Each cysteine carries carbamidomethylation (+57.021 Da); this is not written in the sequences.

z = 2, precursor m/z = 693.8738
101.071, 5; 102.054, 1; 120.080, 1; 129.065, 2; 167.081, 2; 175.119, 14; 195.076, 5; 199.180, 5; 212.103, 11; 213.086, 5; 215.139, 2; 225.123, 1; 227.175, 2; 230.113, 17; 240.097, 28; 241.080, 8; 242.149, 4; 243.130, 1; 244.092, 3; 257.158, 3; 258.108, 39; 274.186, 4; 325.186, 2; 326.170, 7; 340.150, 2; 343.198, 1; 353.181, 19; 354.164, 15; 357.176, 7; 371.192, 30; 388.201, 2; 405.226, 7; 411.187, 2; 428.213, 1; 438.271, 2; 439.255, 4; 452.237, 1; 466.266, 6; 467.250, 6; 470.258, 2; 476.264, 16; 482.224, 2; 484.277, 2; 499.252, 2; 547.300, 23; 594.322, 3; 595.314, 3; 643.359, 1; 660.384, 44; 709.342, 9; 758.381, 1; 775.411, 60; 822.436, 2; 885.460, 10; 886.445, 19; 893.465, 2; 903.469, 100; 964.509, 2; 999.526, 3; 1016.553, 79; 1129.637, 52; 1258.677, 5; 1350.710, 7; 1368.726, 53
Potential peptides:
1) QEIIQDLAAMVR (99%)
PTMs: none
Elemental formula: C59H103N17O19S
Theoretical neutral mass: 1385.7337 Da
Matched intensity: 84%
Cleavages seen: 11 of 11
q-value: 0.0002
Labelled peaks: y8 (903.469) | y9 (1016.553) | y7 (775.411) | y10 (1129.637) | y6 (660.384) | b2 (258.108) | b3 (371.192) | b2-H2O (240.097) | y5 (547.300) | y8-NH3 (886.445) | b3-H2O (353.181) | a2 (230.113) | y4 (476.264) | b3-NH3 (354.164) | y1 (175.119) | y8-H2O (885.460) | b2-NH3 (241.080) | y3 (405.226) | IQD internal (357.176) | b4-H2O (466.266) | b4-NH3 (467.250) | II-CO internal (199.180) | y11 (1258.677) | a1 (101.071) | IQ internal (242.149) | y2 (274.186) | y2-NH3 (257.158) | QD internal (244.092) | y9-NH3 (999.526) | b5-H2O (594.322) | y3-NH3 (388.201) | b9-H2O (964.509) | b4 (484.277) | IIQD internal (470.258) | b7-H2O (822.436) | II internal (227.175) | b8-H2O (893.465) | a3 (343.198) | y8++ (452.237) | y7-NH3 (758.381) | imm. E (102.054) | QDLA internal (428.213) | y6-NH3 (643.359)

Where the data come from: enzyme=trypsin. Instrument | Orbitrap Fusion Lumos.